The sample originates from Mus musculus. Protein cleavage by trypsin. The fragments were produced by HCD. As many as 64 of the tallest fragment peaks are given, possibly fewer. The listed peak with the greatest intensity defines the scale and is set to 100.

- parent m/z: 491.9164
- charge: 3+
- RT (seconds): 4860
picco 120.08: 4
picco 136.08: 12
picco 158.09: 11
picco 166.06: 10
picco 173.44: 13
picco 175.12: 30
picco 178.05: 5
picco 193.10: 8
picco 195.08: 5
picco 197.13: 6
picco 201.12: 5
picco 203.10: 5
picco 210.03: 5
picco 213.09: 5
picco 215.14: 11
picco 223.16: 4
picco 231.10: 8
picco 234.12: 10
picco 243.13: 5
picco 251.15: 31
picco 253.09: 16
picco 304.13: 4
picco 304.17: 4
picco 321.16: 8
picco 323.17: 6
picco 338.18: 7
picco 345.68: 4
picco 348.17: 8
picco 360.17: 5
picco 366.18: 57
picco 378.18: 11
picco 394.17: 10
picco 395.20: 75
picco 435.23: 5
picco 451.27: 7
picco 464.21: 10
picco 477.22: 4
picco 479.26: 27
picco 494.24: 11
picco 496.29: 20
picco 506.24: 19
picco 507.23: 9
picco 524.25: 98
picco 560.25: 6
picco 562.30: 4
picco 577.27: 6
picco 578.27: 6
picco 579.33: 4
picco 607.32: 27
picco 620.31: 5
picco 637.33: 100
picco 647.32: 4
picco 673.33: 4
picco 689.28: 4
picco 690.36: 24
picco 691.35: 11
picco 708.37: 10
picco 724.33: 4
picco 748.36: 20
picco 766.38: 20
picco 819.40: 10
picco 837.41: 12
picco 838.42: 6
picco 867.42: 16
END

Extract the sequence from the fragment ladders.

Converting the precursor at m/z 491.9164 (3+) to neutral mass gives 1472.727 Da.

We read the y series from the C-terminus, starting from water plus a proton (19.018):
y1 175.12: +156.10 = R
y2 338.18: +163.06 = Y
y3 395.20: +57.02 = G
y4 524.25: +129.05 = E
y5 637.33: +113.08 = L/I
y6 766.38: +129.05 = E
y7 867.42: +101.04 = T
From the last y ion up to MH+: 606.31 = a gap, not read here

b series, read from the N-terminus, starting from a proton (1.007):
b2 251.15: +250.14 = tentatively H + L/I, order unknown
b3 366.18: +115.03 = D
b4 479.26: +113.08 = L/I
b5 607.32: +128.06 = Q
b6 708.37: +101.05 = T
b7 837.41: +129.04 = E

These steps get as far as [250.14]DLQTELEGYR, leaving the gaps open. L = Leu or Ile.

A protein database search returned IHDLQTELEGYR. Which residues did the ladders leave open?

IH accounts for the 250.14 gap (calc. 250.143).
Its calculated mass is 1472.726 Da, and the precursor gives 1472.727.

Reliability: very high, 99%
Fragment ions:
m/z 136.08: immonium Y
m/z 158.09: y1-NH3
m/z 175.12: y1
m/z 203.10: internal TE-CO
m/z 213.09: internal TE-H2O
m/z 215.14: internal EL-CO
m/z 223.16: a2
m/z 231.10: internal TE
m/z 243.13: internal EL
m/z 251.15: b2
m/z 253.09: internal HD
m/z 304.17: b5^2+
m/z 321.16: y2-NH3
m/z 338.18: y2
m/z 345.68: b6-H2O^2+
m/z 348.17: b3-H2O
m/z 366.18: b3
m/z 378.18: y3-NH3
m/z 395.20: y3
m/z 451.27: a4
m/z 479.26: b4
m/z 494.24: internal HDLQ
m/z 506.24: y4-H2O
m/z 524.25: y4
m/z 579.33: a5
m/z 607.32: b5
m/z 637.33: y5
m/z 690.36: b6-H2O
m/z 708.37: b6
m/z 748.36: y6-H2O
m/z 766.38: y6
m/z 819.40: b7-H2O
m/z 837.41: b7
m/z 867.42: y7